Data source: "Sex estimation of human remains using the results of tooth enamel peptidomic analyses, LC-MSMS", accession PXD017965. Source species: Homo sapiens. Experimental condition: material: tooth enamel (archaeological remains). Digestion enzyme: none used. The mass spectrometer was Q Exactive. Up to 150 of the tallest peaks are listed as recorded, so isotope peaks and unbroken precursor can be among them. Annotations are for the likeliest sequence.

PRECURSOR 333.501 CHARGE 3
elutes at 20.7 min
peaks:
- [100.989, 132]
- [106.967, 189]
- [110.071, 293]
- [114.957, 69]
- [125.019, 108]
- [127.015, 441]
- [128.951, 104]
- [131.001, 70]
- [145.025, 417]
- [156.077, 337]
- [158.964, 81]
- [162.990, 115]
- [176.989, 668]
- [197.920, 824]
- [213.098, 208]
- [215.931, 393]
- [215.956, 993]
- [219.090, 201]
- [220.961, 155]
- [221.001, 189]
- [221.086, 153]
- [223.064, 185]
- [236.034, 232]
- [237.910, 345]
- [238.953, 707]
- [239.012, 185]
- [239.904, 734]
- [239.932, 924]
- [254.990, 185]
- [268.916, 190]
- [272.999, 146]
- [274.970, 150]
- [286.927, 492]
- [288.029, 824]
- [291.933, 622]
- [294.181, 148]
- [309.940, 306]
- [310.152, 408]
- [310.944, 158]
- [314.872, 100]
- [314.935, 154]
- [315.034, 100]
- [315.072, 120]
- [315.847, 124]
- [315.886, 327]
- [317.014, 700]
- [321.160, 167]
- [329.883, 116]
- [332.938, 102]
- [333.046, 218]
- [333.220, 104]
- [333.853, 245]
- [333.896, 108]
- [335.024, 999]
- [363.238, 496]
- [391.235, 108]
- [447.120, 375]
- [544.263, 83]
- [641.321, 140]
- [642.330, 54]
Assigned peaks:
156.077: y1 +H
213.098: y2 +G
310.152: y3 +P
544.263: y5 +PH
641.321: y6 +P
321.160: y6++
294.181: b3-CH4SO
391.235: b4-CH4SO
110.071: H immonium
642.330: y6 isotope
Ranked matches:
- M[Oxidation]PLPPHPGH [90%]
PTMs: oxidation on M1 | Formula: C45H67N13O11S | Monoisotopic mass: 997.4804 Da | Bonds covered: 5 of 8 | Neutral mass: 997.481 Da